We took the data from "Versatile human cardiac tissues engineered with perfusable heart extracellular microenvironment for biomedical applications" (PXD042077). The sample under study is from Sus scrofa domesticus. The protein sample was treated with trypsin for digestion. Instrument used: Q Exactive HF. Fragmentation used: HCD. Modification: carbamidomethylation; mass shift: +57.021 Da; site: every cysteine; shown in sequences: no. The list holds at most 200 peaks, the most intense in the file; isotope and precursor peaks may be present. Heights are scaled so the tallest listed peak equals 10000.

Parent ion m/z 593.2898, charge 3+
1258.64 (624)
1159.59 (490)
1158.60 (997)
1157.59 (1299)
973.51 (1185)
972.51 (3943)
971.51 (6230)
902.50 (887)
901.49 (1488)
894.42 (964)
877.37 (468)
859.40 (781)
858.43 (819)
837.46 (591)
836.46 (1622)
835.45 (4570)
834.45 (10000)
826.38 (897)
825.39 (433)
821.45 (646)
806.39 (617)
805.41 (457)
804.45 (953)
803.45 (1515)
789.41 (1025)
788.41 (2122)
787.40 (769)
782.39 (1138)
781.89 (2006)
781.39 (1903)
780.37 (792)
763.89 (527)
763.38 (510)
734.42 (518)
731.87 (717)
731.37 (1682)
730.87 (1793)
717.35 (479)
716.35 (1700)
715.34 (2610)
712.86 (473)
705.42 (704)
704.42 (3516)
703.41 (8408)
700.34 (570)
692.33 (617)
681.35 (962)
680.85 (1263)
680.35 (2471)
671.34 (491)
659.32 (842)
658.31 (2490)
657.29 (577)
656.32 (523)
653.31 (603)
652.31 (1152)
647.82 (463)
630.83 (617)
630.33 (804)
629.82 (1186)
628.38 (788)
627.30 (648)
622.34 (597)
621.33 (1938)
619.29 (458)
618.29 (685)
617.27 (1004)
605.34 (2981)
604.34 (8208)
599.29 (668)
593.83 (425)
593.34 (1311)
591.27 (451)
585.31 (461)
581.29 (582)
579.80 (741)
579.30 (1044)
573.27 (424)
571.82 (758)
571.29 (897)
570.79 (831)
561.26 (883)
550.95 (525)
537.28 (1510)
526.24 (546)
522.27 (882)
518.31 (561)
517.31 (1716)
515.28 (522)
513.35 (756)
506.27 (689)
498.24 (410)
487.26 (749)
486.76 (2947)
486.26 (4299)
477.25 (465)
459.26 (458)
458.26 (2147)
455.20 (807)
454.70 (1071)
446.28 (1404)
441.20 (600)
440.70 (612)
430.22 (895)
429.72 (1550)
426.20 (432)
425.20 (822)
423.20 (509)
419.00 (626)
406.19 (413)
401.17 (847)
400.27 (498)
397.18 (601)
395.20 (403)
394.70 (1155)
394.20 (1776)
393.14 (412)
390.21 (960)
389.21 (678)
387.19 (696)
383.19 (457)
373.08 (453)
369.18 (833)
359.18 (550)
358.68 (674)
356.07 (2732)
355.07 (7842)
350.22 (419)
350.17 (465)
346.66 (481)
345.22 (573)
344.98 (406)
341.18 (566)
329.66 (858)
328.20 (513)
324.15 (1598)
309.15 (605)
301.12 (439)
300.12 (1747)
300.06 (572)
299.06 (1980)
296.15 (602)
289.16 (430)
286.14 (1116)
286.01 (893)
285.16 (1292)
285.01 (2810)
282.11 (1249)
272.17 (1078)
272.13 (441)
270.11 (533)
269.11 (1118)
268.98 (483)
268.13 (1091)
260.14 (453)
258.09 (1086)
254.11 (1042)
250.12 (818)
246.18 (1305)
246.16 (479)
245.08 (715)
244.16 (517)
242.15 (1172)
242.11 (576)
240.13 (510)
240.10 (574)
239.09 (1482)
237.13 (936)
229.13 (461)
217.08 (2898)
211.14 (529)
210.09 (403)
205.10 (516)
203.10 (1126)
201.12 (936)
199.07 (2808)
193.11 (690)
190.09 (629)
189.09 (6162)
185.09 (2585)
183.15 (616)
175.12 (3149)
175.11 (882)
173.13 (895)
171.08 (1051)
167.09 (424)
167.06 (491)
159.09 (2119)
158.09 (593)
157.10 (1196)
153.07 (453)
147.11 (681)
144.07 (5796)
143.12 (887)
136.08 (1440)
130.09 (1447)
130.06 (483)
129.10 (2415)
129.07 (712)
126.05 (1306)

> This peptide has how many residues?
Number of residues: 16.

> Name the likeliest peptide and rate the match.
DTTTTTWHMVSATVAR
Match confidence: high, 99%
Alternative assignments: n/a

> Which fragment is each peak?
y(1)-NH3	158.09
imm(W)	159.09
int. TV-CO	173.13
int. TT-CO	175.11
y(1)	175.12
int. TT-H2O	185.09
a(2)	189.09
a(2) M+1	190.09
b(2)-H2O	199.07
int. TV	201.12
int. TT	203.10
b(2)	217.08
y(2)-NH3	229.13
y(2)	246.16
int. HM	269.11
int. WH-CO	296.15
b(3)-H2O	300.12
b(3)-H2O M+1	301.12
int. WH	324.15
y(3)-NH3	328.20
y(3)	345.22
b(4)-H2O	401.17
int. TWH	425.20
int. TWH M+1	426.20
y(4)	446.28
y(9)-H2O²⁺	477.25
y(9)²⁺	486.26
y(9)²⁺ M+1	486.76
y(9)²⁺ M+2	487.26
y(5)	517.31
y(5) M+1	518.31
int. TTWH	526.24
y(10)-NH3²⁺	570.79
y(10)-NH3²⁺ M+1	571.29
y(10)²⁺	579.30
y(10)²⁺ M+1	579.80
y(6)	604.34
y(6) M+1	605.34
y(11)²⁺	629.82
y(12)-H2O²⁺	671.34
y(12)²⁺	680.35
y(12)²⁺ M+1	680.85
y(12)²⁺ M+2	681.35
y(7)	703.41
y(7) M+1	704.42
y(7) M+2	705.42
y(13)²⁺	730.87
y(13)²⁺ M+1	731.37
y(13)²⁺ M+2	731.87
y(14)²⁺	781.39
y(14)²⁺ M+1	781.89
y(14)²⁺ M+2	782.39
y(8)	834.45
y(8) M+1	835.45
y(8) M+2	836.46
y(8) M+3	837.46
y(9)	971.51
y(9) M+1	972.51
y(9) M+2	973.51
y(10)	1157.59
y(10) M+1	1158.60
y(10) M+2	1159.59
y(11)	1258.64

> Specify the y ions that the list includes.
y1, y2, y3, y4, y5, y6, y7, y8, y9, y10, y11, y12, y13 and y14.

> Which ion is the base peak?
At m/z 834.45 the ion is y(8), which denotes the last 8 residues (MVSATVAR), charge 1+.